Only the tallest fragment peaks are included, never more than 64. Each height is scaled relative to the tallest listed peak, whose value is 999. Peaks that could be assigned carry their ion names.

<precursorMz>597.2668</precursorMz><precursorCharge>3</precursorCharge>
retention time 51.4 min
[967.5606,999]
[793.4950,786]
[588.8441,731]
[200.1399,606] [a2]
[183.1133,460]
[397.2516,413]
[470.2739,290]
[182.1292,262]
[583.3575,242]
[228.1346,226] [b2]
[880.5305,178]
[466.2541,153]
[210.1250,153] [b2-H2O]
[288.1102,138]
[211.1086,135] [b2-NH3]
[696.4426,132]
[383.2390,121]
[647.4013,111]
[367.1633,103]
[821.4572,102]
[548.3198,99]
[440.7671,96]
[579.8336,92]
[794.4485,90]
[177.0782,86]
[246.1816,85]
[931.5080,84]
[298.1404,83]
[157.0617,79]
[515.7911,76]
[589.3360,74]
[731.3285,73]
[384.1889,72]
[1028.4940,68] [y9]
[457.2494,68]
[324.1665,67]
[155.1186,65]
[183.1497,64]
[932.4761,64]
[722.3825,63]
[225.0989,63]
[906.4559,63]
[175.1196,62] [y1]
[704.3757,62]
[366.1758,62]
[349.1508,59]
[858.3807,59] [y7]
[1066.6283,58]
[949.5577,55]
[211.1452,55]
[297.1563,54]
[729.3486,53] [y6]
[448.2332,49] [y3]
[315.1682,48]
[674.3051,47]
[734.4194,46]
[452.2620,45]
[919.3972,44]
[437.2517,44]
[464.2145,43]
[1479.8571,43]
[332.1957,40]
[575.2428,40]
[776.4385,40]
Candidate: LNEEM[Oxidation]EGLESGHWSR [90%]
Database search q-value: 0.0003 | Source protein: Beta-1,3-glucan recognition protein 3 (bGRP3, B5BSX8) | Residues: 57-71 | Neutral mass: 1788.779 Da | Stretches of unproven order: L1-N2, E3-E6, G7-L8, S10-H12, W13-S14
Looks chimeric with: QVSSPLLSHVK (2+), giving y2 246.1816, b3 315.1682, y3 383.2390, y4 470.2739, y5 583.3575, y6 696.4426, y7 793.4950, y8 880.5305, y9 967.5606, y10 1066.6283

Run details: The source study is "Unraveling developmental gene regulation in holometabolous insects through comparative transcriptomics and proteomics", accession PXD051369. The sample was obtained from Bombyx mori. Experimental condition: material: whole animal; time: pupa, day 3 post-pupation; stage: pupa. Protein cleavage by trypsin. Which instrument and fragmentation? Orbitrap Exploris 480 and HCD.